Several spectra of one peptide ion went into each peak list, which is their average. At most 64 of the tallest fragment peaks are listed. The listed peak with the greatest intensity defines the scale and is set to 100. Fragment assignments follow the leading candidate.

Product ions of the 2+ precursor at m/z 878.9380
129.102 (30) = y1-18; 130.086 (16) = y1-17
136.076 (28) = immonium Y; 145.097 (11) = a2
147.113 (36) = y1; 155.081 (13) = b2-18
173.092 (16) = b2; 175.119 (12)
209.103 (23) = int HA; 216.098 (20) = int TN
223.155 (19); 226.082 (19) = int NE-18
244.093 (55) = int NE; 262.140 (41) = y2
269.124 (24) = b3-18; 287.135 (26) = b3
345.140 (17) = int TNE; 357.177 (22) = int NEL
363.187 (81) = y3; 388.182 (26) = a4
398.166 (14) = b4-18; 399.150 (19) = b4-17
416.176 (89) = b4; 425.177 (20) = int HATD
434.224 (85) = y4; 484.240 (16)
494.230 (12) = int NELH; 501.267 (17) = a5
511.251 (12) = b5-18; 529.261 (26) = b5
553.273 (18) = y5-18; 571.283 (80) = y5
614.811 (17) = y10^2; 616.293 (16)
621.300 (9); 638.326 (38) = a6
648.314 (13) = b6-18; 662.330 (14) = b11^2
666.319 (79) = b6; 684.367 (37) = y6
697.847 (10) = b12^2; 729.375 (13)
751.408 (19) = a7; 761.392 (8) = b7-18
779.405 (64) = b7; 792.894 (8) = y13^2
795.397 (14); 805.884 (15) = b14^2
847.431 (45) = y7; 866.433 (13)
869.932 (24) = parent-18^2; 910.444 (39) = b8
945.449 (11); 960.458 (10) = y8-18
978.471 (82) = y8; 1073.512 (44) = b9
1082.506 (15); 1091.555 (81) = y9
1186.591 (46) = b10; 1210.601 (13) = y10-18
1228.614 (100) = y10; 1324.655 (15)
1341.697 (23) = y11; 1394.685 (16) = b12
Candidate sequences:
  ATNELHLMYLHATDK [confident, 99%]
Formula: C77H121N21O24S | Monoisotopic mass: 1755.8614 Da | Backbone bonds with an ion: 13 of 14 | Source protein: Bifunctional glutathionylspermidine synthetase/amidase (gss, P0AES0) | Protein's organism: Escherichia coli

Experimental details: Source species: Escherichia coli. The fragments were produced by HCD.